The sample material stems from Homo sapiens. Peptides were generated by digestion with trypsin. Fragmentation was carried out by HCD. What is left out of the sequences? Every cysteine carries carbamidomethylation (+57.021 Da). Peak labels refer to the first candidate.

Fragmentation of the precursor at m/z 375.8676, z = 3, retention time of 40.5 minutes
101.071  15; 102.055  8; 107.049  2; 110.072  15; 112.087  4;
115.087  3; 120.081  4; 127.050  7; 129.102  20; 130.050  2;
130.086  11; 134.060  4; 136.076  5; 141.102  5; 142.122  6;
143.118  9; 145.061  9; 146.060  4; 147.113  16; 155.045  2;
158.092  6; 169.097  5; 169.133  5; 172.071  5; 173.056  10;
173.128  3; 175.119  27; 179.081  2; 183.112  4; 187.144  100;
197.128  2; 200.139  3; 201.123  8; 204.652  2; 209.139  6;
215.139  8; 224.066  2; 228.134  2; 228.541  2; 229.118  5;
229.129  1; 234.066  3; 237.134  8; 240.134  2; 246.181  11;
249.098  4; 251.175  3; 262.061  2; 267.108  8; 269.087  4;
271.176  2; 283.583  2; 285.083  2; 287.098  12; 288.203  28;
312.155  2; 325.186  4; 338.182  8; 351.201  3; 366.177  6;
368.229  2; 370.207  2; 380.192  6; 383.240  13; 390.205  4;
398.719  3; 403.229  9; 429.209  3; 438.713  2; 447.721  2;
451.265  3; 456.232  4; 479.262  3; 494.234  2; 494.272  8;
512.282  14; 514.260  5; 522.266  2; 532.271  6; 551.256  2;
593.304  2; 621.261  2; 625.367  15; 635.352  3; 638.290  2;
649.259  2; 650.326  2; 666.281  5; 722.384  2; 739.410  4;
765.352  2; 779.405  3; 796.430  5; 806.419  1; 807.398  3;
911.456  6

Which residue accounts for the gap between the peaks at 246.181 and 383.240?
Gap 137.059: histidine (H), residue mass 137.059.

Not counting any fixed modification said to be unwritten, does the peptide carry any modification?
No, nothing to report.

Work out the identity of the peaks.
147.113  y1 +K
246.181  y2 +V
383.240  y3 +H
512.282  y4 +E
625.367  y5 +L
739.410  y6 +N
370.207  y6 2+
796.430  y7 +G
398.719  y7 2+
911.456  y8 +D
456.232  y8 2+
215.139  b2 +TL
129.102  y1-H2O
130.086  y1-NH3
494.272  y4-H2O
722.384  y6-NH3
779.405  y7-NH3
390.205  y7-NH3 2+
447.721  y8-NH3 2+
197.128  b2-H2O
312.155  b3-H2O
187.144  a2
145.061  int DG-CO
172.071  int GN
173.056  int DG
200.139  int NL-CO
201.123  int LD-CO
209.139  int HV-CO
228.134  int NL
229.118  int LD
237.134  int HV
249.098  int EH-H2O
267.108  int EH
287.098  int DGN
366.177  int EHV
380.192  int LEH
479.262  int LEHV
494.234  int NLEH
102.055  Imm-E
110.072  Imm-H

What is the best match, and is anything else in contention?
1. TLDGNLEHVK (prob. 0.99)

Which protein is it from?
Cell adhesion molecule-related/down-regulated by oncogenes (CDON, Q4KMG0), residues 67 to 76.

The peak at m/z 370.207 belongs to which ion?
You are looking at y6 2+ at m/z 370.207, which corresponds to the last 6 residues (NLEHVK), charge 2+.

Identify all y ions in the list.
y1, y2, y3, y4, y5, y6, y7 and y8.